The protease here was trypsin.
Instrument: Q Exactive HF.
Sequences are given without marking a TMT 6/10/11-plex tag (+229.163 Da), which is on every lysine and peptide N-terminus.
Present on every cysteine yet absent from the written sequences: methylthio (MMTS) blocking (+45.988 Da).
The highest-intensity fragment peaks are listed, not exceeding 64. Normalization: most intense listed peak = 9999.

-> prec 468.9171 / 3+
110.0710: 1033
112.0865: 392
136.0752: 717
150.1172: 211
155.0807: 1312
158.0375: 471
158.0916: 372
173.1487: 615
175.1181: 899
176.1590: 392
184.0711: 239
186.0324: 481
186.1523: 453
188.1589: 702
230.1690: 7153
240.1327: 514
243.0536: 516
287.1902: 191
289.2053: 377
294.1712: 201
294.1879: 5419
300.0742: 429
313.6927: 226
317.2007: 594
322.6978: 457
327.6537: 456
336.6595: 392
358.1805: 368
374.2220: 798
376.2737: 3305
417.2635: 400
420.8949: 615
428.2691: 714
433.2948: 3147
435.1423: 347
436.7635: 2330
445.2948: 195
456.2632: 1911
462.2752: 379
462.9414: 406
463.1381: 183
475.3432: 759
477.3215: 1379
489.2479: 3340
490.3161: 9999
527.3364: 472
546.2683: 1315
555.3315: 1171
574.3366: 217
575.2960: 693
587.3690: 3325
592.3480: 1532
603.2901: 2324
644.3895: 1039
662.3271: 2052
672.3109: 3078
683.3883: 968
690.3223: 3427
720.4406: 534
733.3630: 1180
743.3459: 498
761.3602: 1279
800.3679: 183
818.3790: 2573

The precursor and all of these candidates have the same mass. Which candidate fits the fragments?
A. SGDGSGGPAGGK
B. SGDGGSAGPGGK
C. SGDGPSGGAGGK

Answer: B (SGDGGSAGPGGK).

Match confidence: near certain, 99%
Peak labels: 376.2737 y1, 433.2948 y2, 490.3161 y3, 587.3690 y4, 294.1879 y4^2+, 644.3895 y5, 322.6978 y5^2+, 317.2007 b1, 374.2220 b2, 489.2479 b3, 546.2683 b4, 603.2901 b5, 690.3223 b6, 761.3602 b7, 818.3790 b8, 672.3109 b6-H2O, 743.3459 b7-H2O, 800.3679 b8-H2O, 289.2053 a1, 575.2960 a5, 662.3271 a6, 733.3630 a7, 155.0807 int(GP), 230.1690 tag ion